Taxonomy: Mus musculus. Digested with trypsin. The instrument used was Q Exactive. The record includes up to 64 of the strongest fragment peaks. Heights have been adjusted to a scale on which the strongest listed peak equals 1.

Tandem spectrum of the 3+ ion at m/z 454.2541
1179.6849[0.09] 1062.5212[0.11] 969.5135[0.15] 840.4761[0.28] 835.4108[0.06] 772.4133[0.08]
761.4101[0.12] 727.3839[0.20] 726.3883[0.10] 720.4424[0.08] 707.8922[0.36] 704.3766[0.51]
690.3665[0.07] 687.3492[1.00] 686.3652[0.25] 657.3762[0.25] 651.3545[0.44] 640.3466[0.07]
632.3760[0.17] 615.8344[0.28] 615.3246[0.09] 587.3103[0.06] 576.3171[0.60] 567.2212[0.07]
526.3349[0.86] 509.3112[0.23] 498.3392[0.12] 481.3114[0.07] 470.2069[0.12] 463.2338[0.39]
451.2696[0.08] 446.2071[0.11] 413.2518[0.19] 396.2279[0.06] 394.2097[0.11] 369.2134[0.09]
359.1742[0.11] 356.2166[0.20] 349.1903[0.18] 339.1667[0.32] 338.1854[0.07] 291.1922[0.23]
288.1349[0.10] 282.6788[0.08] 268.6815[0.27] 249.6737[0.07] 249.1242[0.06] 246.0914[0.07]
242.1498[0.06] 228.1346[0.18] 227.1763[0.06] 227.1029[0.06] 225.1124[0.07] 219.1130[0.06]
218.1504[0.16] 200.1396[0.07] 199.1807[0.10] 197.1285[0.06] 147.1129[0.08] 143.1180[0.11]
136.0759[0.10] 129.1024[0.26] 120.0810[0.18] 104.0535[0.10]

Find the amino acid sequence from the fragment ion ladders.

From precursor m/z 454.2541 and charge 3+, the neutral mass comes to 1359.740 Da.

Series: y; read from: C-terminus; start: water plus a proton (19.018):
y1 147.1129: +128.0951 = K
y2 218.1504: +71.0375 = A
y3 349.1903: +131.0399 = M
y4 463.2338: +114.0435 = N
y5 576.3171: +113.0833 = L/I
y6 704.3766: +128.0595 = Q
y7 835.4108: +131.0342 = M
Last y -> MH+ (whole peptide): 525.34 = residues not identified by this step

With a proton (1.007) as the starting point, the b ladder from the N-terminus reads:
b? 413.2518: +412.2445 = residues not identified by this step
b? 526.3349: +113.0831 = L/I
b? 657.3762: +131.0413 = M

These singly charged ions give only part of the sequence: {412.2445}LMQLNMAK. L is written for L/I.

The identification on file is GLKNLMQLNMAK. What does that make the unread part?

412.2445 Da is GLKN, whose residues add up to 412.243.
Peptide mass: 1359.737 Da (calculated).

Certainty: 0.99
Interpreted peaks: 687.3492 [y6-NH3] | 526.3349 [b5] | 576.3171 [y5] | 704.3766 [y6] | 463.2338 [y4] | 129.1024 [y1-H2O] | 657.3762 [b6] | 509.3112 [b5-NH3] | 413.2518 [b4] | 349.1903 [y3] | 228.1346 [int(NL)] | 218.1504 [y2] | 498.3392 [a5] | 446.2071 [y4-NH3] | 143.1180 [a2] | 359.1742 [int(NLM)] | 104.0535 [immonium M] | 147.1129 [y1] | 200.1396 [y2-H2O] | 246.0914 [int(NM)] | 640.3466 [b6-NH3] | 587.3103 [y10-NH3(2+)] | 835.4108 [y7] | 242.1498 [int(QL)] | 396.2279 [b4-NH3]